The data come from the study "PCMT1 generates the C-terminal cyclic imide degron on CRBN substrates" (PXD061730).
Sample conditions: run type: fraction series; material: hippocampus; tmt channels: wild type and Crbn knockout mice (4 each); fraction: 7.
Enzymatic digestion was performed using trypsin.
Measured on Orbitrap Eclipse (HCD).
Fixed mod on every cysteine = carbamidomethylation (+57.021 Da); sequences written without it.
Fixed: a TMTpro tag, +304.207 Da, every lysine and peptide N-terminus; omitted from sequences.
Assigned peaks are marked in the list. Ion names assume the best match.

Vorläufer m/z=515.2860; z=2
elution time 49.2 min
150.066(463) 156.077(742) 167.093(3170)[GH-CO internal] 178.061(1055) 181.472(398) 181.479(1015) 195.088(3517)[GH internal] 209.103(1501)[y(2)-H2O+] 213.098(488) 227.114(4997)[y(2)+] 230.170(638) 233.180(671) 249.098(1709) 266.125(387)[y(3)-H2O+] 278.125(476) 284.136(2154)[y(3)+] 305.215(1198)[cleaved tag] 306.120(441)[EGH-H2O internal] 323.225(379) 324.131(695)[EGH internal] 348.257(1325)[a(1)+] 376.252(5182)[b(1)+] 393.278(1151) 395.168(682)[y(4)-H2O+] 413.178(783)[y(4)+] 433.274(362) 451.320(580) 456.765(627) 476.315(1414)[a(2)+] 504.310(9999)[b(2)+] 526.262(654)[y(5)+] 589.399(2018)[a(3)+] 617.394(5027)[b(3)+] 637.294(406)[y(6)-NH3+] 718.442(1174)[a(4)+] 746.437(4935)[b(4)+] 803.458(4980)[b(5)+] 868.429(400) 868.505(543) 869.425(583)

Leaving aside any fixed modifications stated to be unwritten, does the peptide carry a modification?
No reportable modification.

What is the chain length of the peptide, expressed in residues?
7 residues long.

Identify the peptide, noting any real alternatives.
AQLEGHA
Confidence in the match: 98%

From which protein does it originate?
Neurofilament heavy polypeptide (NEFH, P12036, Homo sapiens), residues 276 to 282; it is shared, with other genes numbering 1.